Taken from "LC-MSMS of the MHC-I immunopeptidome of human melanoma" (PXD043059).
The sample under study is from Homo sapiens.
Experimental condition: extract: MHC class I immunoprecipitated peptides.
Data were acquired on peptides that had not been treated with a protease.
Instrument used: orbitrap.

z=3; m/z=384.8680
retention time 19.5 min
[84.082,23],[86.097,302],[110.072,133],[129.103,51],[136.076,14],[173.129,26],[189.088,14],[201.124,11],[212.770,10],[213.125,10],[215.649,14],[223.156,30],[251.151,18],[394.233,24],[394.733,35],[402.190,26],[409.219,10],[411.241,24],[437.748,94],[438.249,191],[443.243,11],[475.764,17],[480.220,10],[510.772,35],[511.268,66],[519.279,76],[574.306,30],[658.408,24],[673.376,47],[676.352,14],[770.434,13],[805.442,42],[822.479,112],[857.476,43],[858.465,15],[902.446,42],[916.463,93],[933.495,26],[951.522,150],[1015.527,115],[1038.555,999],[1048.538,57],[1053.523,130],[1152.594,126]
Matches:
#1 HLNDNERRV [confident, 98%]
Mods: none; Elemental formula: C46H77N19O16; Theoretical neutral mass: 1151.5796 Da; Mass error: +2.3 ppm; Bond coverage: 4 of 8; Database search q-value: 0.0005; Precursor neutral mass: 1151.582 Da; Residues whose order the peaks leave open: N3-D4, N5-E6, R7-V9
Ions assigned: L/I immonium = 86.097, H immonium = 110.072, precursor = 1152.594, y8 = 1015.527, y5 = 673.376, y7 = 902.446, a2 = 223.156, b2 = 251.151, y3++ = 215.649, b4 = 480.220